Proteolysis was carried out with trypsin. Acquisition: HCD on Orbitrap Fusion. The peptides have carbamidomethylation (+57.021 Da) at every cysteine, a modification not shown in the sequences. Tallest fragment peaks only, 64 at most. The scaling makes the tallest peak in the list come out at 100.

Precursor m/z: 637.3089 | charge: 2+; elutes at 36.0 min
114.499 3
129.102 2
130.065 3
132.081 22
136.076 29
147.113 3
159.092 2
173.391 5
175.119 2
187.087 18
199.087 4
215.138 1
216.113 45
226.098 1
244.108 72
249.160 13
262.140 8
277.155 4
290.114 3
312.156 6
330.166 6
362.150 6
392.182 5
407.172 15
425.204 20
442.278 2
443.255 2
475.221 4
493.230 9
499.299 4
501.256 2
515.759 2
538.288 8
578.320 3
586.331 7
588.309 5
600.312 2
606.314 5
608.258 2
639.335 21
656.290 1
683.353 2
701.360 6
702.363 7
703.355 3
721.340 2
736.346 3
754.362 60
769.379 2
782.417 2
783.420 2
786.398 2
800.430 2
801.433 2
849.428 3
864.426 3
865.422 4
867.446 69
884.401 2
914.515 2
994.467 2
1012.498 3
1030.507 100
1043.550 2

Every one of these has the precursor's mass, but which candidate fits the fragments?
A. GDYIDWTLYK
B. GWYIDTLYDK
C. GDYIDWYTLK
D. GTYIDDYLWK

GWYIDTLYDK, choice B. b and y ions matched: 1 for A, 11 for B, 1 for C and 1 for D.

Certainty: very high
Peak assignments:
y1: 147.113
y2: 262.140
y3: 425.204
y4: 538.288
y5: 639.335
y6: 754.362
y7: 867.446
y8: 1030.507
y8^2: 515.759
b2: 244.108
b3: 407.172
y1-H2O: 129.102
y6-H2O: 736.346
b2-H2O: 226.098
b8-H2O: 994.467
a2: 216.113
int. TL: 215.138
int. YI-CO: 249.160
int. YI: 277.155
int. IDT-H2O: 312.156
int. IDT: 330.166
int. YID: 392.182
int. YIDT: 493.230
imm Y: 136.076
imm W: 159.092
Probably co-isolated: TYVHVTVLEYDSGGPLR, 3+, precursor 636.00. Ions: y1 175.119, y4 442.278, y5 499.299, y6 586.331, b5 600.312, b6 701.360, b7 800.430, y8 864.426